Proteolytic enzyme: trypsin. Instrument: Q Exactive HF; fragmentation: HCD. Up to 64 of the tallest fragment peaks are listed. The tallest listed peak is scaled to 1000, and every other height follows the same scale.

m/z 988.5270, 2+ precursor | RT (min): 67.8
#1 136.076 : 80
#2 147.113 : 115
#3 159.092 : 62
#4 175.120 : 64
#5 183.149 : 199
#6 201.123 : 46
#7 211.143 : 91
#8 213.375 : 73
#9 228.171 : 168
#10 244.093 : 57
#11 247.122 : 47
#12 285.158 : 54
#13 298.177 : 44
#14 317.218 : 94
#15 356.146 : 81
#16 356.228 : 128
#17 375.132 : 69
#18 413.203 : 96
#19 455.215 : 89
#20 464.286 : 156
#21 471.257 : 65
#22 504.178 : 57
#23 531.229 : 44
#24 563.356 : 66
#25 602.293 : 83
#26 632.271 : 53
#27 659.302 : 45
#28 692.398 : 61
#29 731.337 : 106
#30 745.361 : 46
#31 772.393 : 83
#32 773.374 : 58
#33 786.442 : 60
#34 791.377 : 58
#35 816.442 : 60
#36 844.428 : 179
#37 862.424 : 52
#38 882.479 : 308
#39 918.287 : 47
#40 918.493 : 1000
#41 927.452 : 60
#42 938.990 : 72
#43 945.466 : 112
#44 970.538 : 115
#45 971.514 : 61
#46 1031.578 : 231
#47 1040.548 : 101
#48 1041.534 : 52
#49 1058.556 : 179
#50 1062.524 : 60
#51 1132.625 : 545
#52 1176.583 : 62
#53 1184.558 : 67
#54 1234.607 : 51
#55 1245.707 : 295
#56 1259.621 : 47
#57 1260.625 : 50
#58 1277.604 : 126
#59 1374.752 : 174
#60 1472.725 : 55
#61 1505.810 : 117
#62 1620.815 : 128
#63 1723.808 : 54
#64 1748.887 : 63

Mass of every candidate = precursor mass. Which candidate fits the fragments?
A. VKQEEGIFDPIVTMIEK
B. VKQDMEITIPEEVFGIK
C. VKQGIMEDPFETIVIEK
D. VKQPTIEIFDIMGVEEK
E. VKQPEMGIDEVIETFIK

Which one? B, VKQDMEITIPEEVFGIK. b and y ions that find a matching peak: 6 for A, 21 for B, 6 for C, 7 for D and 6 for E.

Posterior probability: 0.99
Explained peaks: 147.113 y(1), 317.218 y(3), 464.286 y(4), 563.356 y(5), 692.398 y(6), 918.493 y(8), 1031.578 y(9), 1132.625 y(10), 1245.707 y(11), 1374.752 y(12), 1620.815 y(14), 1748.887 y(15), 938.990 y(16)^2, 228.171 b(2), 356.228 b(3), 471.257 b(4), 602.293 b(5), 731.337 b(6), 844.428 b(7), 945.466 b(8), 1058.556 b(9), 211.143 b(2)-NH3, 927.452 b(8)-H2O, 1040.548 b(9)-H2O, 1041.534 b(9)-NH3, 244.093 int QD, 356.146 int PEE, 375.132 int QDM, 455.215 int PEEV, 504.178 int QDME, 659.302 int PEEVFG